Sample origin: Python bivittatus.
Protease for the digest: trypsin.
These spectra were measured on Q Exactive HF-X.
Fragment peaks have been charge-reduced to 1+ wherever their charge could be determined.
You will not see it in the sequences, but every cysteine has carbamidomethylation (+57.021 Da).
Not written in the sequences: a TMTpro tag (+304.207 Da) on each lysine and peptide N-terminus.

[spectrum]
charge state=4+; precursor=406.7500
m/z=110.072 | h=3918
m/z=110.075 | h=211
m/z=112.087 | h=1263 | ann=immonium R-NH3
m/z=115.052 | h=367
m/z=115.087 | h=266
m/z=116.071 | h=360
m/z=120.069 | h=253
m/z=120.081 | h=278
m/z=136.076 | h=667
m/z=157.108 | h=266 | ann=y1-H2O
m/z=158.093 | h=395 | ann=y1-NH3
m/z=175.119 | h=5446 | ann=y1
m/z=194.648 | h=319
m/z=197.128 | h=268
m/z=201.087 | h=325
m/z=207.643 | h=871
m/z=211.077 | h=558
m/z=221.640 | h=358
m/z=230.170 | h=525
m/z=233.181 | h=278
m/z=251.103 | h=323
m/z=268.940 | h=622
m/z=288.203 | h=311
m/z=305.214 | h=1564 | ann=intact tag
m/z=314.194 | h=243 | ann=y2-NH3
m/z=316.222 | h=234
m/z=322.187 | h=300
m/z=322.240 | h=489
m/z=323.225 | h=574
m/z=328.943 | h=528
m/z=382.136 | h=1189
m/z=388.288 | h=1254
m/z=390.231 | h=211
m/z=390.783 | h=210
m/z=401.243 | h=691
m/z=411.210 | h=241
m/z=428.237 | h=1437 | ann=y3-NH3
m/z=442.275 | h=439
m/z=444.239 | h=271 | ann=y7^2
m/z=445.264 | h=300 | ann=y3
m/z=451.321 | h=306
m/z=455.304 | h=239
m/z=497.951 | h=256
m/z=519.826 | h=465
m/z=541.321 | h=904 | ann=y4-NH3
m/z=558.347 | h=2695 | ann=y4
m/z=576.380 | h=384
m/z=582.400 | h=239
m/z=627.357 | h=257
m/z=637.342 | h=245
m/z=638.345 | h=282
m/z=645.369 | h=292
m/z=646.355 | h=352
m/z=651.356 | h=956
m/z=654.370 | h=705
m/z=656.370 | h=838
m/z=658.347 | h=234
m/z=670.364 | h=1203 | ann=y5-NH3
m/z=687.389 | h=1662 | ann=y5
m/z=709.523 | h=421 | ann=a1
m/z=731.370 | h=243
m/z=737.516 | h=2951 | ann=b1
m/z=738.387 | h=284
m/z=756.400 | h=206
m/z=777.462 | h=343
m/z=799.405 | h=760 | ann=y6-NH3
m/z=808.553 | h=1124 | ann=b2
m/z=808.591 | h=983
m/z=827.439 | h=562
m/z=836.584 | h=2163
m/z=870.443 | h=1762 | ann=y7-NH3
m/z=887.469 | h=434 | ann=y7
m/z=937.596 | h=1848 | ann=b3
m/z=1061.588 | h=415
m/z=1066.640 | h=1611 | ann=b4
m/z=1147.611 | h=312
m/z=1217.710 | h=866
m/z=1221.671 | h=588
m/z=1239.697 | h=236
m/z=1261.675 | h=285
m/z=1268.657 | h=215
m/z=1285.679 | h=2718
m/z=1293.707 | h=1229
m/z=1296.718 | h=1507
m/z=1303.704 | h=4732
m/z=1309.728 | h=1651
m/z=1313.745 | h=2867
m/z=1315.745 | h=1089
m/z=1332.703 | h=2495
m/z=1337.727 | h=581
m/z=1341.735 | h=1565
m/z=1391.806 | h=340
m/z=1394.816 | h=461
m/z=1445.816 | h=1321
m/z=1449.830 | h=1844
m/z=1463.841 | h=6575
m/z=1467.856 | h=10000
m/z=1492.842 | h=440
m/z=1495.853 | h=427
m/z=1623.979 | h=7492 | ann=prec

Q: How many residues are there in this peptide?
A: Number of residues: 8.

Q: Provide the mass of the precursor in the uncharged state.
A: The calculation (m/z − 1.00728) × 4 returns 1622.971 Da.

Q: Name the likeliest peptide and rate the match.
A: KAEEINRR
Assignment confidence: confident, 99%

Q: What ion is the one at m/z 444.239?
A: m/z 444.239 is identified as y7^2, representing the last 7 residues (AEEINRR), charge 2+.

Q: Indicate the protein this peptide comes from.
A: Scaffold protein ILK (ILK, A0A9F2R9U8), residues 331 to 338.